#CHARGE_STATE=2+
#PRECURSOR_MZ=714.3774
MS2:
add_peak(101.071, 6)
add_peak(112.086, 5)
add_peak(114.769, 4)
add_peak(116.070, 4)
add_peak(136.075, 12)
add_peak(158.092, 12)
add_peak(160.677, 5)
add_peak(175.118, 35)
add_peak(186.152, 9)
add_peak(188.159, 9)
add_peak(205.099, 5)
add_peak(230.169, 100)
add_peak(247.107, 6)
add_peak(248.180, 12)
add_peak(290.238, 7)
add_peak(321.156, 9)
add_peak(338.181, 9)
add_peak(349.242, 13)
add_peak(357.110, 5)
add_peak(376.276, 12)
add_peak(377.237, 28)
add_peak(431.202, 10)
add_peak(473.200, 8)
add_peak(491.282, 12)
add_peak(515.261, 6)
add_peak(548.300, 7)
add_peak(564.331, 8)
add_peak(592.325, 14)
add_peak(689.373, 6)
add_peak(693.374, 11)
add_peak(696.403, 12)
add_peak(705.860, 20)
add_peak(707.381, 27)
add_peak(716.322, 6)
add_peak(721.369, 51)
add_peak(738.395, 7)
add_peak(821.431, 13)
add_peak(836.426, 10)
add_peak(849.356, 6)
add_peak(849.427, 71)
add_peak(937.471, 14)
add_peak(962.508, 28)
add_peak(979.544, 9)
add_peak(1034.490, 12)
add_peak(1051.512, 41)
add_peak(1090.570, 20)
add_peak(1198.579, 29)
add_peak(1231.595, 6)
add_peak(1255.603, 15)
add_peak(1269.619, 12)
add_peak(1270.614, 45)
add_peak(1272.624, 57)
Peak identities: 175.118 is y1 +R; 338.181 is y2 +Y; 707.381 is y5 +QIQ; 836.426 is y6 +E; 937.471 is y7 +T; 1051.512 is y8 +N; 377.237 is b1 +(tmt)-F; 491.282 is b2 +N; 592.325 is b3 +T; 721.369 is b4 +E; 849.427 is b5 +Q; 962.508 is b6 +I; 1090.570 is b7 +Q; 158.092 is y1-NH3; 321.156 is y2-NH3; 1034.490 is y8-NH3; 349.242 is a1; 564.331 is a3; 693.374 is a4; 821.431 is a5; 705.860 is precursor-NH3++; 473.200 is internal NTEQ; 101.071 is imm Q; 112.086 is imm R-NH3; 136.075 is imm Y; 230.169 is cleaved tag
First choice: (tmt)-FNTEQIQYR (99%)
Mods: a TMT 6/10/11-plex tag on the N-terminus | Chemical formula: C61[13C]4H99N16[15N]O19 | Calculated mass: 1426.7408 Da | Precursor mass error: -0.4 ppm | Explained intensity: 65% | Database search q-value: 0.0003 | Protein: Family with sequence similarity 83 member B (FAM83B, A0A8C0NCG0) | Observed mass: 1426.740 Da | Residues whose order the peaks leave open: none

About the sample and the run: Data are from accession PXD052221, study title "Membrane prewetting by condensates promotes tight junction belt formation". The biological material was derived from Canis lupus familiaris. enzyme=trypsin. The peptides were measured on Orbitrap Fusion Lumos.